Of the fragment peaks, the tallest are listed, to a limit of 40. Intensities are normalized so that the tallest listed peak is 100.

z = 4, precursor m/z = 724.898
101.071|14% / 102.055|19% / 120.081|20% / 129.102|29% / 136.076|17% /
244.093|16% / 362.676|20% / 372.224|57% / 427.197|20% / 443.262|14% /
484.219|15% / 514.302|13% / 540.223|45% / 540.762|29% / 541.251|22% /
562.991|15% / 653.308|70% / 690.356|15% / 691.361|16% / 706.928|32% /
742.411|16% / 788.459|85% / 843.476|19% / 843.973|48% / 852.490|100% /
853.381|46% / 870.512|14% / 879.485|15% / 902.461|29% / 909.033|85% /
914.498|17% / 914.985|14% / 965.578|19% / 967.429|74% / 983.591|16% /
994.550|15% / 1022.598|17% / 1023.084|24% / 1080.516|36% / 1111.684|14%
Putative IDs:
* HGMDVLAENLLQYSTIKLKDIAAPGAK - firm, 99%
Elemental formula: C129H214N34O39S; Calculated monoisotopic mass: 2895.5528 Da; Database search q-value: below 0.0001; Protein match: DNA polymerase I (polA, B2UNN5); Species: Akkermansia muciniphila
Fragment annotation: 101.071 [Imm-Q], 102.055 [Imm-E], 129.102 [y1-H2O+], 136.076 [Imm-Y], 244.093 [int(EN)], 362.676 [b7++], 372.224 [y4+], 427.197 [b8++], 443.262 [y5+], 484.219 [b9++], 514.302 [y6+], 540.223 [b5+], 540.762 [b10++], 653.308 [b6+], 706.928 [y14++], 742.411 [y8+], 788.459 [y15++], 843.476 [y16-H2O++], 843.973 [y16-NH3++], 852.490 [y16++], 853.381 [b8+], 870.512 [y9+], 909.033 [y17++], 965.578 [y18++], 967.429 [b9+], 983.591 [y10+], 1022.598 [y19++], 1080.516 [b10+], 1111.684 [y11+]

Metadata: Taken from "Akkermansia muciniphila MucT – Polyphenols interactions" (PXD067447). Species sampled: Akkermansia muciniphila ATCC BAA-835. The sample: strain: MucT (ATCC BAA-835); material: cells; medium: basal medium; treatment: vehicle control; time: 12 h. The sample was digested using trypsin. The mass spectrometer used was Orbitrap Exploris 480, with HCD as the fragmentation method.